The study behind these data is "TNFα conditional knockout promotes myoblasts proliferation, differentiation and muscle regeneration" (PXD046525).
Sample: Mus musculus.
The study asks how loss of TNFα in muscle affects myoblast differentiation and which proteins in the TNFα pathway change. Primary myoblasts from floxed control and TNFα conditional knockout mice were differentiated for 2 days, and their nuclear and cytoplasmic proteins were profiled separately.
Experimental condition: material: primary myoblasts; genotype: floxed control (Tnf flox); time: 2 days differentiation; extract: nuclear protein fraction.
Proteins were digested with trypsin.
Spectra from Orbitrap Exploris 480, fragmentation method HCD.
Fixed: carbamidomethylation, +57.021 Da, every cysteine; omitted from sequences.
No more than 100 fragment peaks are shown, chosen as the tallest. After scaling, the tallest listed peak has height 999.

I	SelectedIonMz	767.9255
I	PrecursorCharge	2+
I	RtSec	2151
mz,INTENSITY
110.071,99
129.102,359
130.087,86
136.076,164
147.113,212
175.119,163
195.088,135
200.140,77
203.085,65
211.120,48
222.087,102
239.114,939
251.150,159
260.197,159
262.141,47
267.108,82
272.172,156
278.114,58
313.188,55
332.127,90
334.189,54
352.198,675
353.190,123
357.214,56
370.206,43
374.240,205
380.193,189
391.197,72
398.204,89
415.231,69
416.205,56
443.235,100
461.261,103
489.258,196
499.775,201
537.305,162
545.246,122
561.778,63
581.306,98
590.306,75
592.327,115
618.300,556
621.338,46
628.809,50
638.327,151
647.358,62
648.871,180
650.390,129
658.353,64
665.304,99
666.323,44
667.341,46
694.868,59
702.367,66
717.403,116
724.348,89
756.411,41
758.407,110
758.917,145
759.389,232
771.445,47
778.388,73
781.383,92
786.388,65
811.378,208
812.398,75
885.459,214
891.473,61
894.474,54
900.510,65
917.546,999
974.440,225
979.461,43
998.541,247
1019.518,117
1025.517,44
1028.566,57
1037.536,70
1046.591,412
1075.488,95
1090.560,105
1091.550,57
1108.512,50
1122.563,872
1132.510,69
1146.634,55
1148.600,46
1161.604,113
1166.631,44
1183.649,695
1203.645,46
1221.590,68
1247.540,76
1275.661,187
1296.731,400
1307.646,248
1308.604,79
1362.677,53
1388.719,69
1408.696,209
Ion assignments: 147.113 is y1 +K, 260.197 is y2 +L, 374.240 is y3 +N, 537.305 is y4 +Y, 650.390 is y5 +L, 917.546 is y8 +PAV, 1046.591 is y9 +E, 1183.649 is y10 +H, 592.327 is y10^2, 1296.731 is y11 +L, 648.871 is y11^2, 717.403 is y12^2 +H, 239.114 is b2 +TH, 352.198 is b3 +L, 489.258 is b4 +H, 618.300 is b5 +E, 786.388 is b7 +PA, 885.459 is b8 +V, 443.235 is b8^2, 998.541 is b9 +L, 499.775 is b9^2, 1161.604 is b10 +Y, 581.306 is b10^2, 638.327 is b11^2 +N, 694.868 is b12^2 +L, 129.102 is y1-18, 130.087 is y1-17, 357.214 is y3-17, 1166.631 is y10-17, 334.189 is b3-18, 211.120 is a2, 461.261 is a4, 590.306 is a5, 758.917 is p-18^2, 251.150 is int. HL, 267.108 is int. HE, 278.114 is int. YN, 380.193 is int. LHE, 391.197 is int. LYN, 658.353 is int. PAVLYN, 110.071 is imm. H, 136.076 is imm. Y
Top candidate: THLHEPAVLYNLK 0.99
Molecular formula: C71H111N19O19
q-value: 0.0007
Order taken from the database: P6-A7